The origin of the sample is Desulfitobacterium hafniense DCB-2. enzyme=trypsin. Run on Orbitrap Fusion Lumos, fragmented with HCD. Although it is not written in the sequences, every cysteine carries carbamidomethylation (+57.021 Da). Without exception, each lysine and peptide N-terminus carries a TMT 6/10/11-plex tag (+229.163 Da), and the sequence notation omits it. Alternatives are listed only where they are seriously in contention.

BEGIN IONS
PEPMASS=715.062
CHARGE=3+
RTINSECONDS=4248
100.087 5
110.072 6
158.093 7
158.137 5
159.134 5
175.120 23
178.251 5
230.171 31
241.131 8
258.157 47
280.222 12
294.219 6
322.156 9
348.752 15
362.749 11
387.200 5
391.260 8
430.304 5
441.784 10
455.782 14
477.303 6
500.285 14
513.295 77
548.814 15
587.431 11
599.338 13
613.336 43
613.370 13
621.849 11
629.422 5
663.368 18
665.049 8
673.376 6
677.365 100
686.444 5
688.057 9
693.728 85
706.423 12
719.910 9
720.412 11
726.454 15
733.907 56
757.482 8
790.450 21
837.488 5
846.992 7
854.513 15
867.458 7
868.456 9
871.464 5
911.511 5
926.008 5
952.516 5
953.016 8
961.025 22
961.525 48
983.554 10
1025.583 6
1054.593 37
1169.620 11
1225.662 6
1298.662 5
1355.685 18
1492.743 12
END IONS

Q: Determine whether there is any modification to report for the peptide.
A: Yes (oxidation on M13).

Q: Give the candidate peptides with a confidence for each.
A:
  KHGEDAEQLILEM[Oxidation]R, probability 0.99

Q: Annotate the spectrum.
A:
175.120: y1
322.156: y2
677.365: y5
790.450: y6
587.431: b1
294.219: b1^2
362.749: b2^2
391.260: b3^2
455.782: b4^2
1025.583: b5
513.295: b5^2
548.814: b6^2
1225.662: b7
613.336: b7^2
733.907: b9^2
846.992: b11^2
911.511: b12^2
158.093: y1-NH3
258.157: y2-CH4SO
387.200: y3-CH4SO
500.285: y4-CH4SO
613.370: y5-CH4SO
726.454: y6-CH4SO
854.513: y7-CH4SO
983.554: y8-CH4SO
1054.593: y9-CH4SO
1169.620: y10-CH4SO
1298.662: y11-CH4SO
1355.685: y12-CH4SO
1492.743: y13-CH4SO
693.728: parent-CH4SO^3
110.072: immonium H
230.171: intact tag

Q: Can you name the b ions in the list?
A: b1, b2, b3, b4, b5, b6, b7, b9, b11 and b12.

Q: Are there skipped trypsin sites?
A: After K1; 1 in total.

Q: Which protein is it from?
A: Serine--tRNA ligase (serS, B8FXX3), residues 63 to 76.

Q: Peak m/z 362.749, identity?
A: The ion at m/z 362.749 is b2^2, corresponding to the first 2 residues (KH), charge 2+.